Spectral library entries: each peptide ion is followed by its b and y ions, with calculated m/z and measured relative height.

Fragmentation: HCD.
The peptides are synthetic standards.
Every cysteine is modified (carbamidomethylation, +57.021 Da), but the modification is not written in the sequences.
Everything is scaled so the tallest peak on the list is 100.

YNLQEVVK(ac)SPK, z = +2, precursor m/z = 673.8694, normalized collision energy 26
147.11 2 y1
244.17 16 y2
278.11 100 b2
331.20 40 y3
391.20 33 b3
478.77 6 y8²⁺
501.30 29 y4
519.26 11 b4
535.32 25 y9²⁺
592.34 5 y10²⁺
600.37 42 y5
648.30 9 b5
699.44 43 y6
747.37 8 b6
828.48 86 y7
846.44 4 b7
956.54 70 y8
1016.54 5 b8
1069.63 55 y9
1103.57 2 b9
1183.67 6 y10

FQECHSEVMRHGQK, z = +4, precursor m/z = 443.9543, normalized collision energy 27
147.11 21 y1
276.13 37 b2
332.19 5 y3
403.54 16 y10³⁺
405.18 5 b3
428.23 21 y7²⁺
456.88 47 y11³⁺
469.25 5 y4
492.76 16 y8²⁺
499.89 100 y12³⁺
536.27 89 y9²⁺
542.58 53 y13³⁺
542.90 47 b13³⁺
604.80 53 y10²⁺
684.82 21 y11²⁺
749.34 11 y12²⁺
749.82 11 b12²⁺
756.39 5 y6

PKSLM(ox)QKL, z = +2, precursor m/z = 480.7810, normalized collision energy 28
132.10 10 y1
226.15 58 b2
260.20 19 y2
313.19 6 b3
388.26 6 y3
415.23 52 b7²⁺
426.27 8 b4
432.25 29 y7²⁺
535.29 12 y4
573.31 8 b5
648.37 8 y5
701.37 17 b6
735.41 100 y6
863.50 27 y7